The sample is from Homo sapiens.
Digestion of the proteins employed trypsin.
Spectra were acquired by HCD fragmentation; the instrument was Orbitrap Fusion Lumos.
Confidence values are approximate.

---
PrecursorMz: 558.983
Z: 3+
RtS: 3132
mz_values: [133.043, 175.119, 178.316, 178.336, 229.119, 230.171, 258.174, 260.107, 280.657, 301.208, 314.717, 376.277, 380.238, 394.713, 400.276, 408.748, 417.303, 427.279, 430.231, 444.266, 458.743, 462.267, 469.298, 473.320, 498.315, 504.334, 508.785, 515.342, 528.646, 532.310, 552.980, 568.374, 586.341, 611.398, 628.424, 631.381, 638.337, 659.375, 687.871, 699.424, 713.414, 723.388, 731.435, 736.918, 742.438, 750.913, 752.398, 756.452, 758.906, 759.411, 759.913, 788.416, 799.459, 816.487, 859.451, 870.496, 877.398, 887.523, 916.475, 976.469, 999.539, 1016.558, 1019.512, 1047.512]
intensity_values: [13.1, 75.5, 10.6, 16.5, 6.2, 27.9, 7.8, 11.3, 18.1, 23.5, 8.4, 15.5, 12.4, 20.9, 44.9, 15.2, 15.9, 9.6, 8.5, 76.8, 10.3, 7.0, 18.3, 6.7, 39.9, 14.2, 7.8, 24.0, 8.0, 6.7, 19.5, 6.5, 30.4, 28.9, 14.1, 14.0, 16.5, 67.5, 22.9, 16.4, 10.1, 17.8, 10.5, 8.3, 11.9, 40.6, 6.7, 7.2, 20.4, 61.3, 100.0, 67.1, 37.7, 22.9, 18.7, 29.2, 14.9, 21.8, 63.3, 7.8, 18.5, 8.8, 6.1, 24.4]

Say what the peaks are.
175.119 y1+ +R
515.342 y4+ +ALR
258.174 y4++
628.424 y5+ +I
314.717 y5++
380.238 y6++ +M
816.487 y7+ +G
408.748 y7++
887.523 y8+ +A
444.266 y8++
1016.558 y9+ +E
508.785 y9++
638.337 y11++ +C(+57.02)V
687.871 y12++ +V
301.208 b1+ +(+229.16)-A
400.276 b2+ +V
659.375 b4+ +C(+57.02)V
788.416 b5+ +E
859.451 b6+ +A
916.475 b7+ +G
1047.512 b8+ +M
750.913 b12++
427.279 y3-NH3+
498.315 y4-NH3+
611.398 y5-NH3+
742.438 y6-NH3+
799.459 y7-NH3+
870.496 y8-NH3+
999.539 y9-NH3+
532.310 a3+
631.381 a4+
552.980 parent-H2O+++
229.119 int. VE
260.107 int. VC(+57.02)
133.043 Imm-C(cam)
230.171 tag ion

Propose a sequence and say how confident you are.
(+229.16)-AVC(+57.02)VEAGMIALRR 99%

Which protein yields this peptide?
26S proteasome regulatory subunit 6A (PSMC3, P17980), residues 398 to 410.

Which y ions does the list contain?
y1, y4, y5, y6, y7, y8, y9, y11 and y12.